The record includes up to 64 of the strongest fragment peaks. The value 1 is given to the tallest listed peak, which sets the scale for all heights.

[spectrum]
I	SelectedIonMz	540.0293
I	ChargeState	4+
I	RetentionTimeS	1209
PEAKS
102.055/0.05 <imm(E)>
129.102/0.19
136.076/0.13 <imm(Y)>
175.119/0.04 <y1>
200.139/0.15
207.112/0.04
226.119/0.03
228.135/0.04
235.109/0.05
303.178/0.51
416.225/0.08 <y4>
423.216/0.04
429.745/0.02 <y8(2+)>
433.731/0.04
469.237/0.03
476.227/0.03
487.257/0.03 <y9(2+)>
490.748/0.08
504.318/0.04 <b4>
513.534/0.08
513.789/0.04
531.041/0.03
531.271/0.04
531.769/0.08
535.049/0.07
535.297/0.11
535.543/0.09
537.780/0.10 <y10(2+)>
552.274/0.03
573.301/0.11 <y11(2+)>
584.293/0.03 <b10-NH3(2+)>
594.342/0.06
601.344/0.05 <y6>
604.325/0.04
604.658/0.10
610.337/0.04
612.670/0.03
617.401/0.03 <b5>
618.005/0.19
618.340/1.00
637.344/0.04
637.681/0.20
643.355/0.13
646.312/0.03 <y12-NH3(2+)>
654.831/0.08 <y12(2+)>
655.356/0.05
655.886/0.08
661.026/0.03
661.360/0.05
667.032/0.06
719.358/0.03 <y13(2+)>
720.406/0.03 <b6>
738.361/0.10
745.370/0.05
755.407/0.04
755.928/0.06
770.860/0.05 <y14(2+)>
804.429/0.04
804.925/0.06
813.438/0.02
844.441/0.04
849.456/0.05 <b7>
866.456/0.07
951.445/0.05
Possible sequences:
1) KVIYLCEYATDEKGKPSGR: 0.99
Modified residues: none
Molecular formula: C95H153N25O30S
Precursor error: -2.5 ppm
Explained intensity: 18%
Bond coverage: 11 of 18
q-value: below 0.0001
Species: Akkermansia muciniphila
Neutral mass: 2156.088 Da

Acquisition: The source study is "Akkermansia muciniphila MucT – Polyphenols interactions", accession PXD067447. Sample: Akkermansia muciniphila ATCC BAA-835. Sample conditions: strain: MucT (ATCC BAA-835); material: cells; medium: basal medium; treatment: vehicle control; time: 21 h. The digestion used trypsin. The fragmentation method was HCD, and the measurements were made on Orbitrap Exploris 480.